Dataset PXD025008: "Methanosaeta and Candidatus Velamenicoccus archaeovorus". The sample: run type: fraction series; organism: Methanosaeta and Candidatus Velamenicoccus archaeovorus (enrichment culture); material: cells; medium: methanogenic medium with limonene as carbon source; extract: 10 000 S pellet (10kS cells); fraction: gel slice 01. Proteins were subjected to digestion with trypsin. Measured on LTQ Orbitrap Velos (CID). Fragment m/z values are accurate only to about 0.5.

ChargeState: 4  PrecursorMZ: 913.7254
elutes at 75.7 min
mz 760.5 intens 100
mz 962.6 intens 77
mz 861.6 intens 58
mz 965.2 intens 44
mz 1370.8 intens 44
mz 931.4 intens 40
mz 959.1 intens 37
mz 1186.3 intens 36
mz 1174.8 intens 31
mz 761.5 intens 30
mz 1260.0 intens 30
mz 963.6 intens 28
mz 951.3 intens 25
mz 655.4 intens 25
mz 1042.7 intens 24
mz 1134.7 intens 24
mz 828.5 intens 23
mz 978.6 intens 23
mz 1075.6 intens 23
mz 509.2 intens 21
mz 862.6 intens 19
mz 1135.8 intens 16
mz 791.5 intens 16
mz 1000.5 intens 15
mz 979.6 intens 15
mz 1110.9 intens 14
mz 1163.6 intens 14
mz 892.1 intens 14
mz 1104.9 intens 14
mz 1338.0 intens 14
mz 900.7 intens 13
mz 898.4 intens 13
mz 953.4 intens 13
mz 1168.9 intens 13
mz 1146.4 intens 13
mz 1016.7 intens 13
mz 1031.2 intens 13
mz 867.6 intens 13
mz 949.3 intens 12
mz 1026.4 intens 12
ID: TNPTIQPILGVFYDNNLVDFTDVITTPTNTSIK 0.90
Monoisotopic mass: 3650.8720 Da
Error: +0.1 ppm
Intensity explained: 62%
Observed mass: 3650.872 Da
Residues whose order the peaks leave open: T1-Q6, P7-L9, G10-V11, D14-L17, D19-D22, P27-K33
Peak annotations:
- y7, 760.5
- y8, 861.6
- y9, 962.6
- y10, 1075.6
- y11, 1174.8
- y20²⁺, 1104.9
- y21²⁺, 1186.3
- y22²⁺, 1260.0
- y24²⁺, 1338.0
- b6, 655.4
- b9, 978.6
- b11, 1134.7
- b17²⁺, 951.3
- b18²⁺, 1000.5
- y16-H2O²⁺, 867.6
- b5-H2O, 509.2
- y7+i, 761.5
- y8+i, 862.6
- y9+i, 963.6
- b9+i, 979.6
- b11+i, 1135.8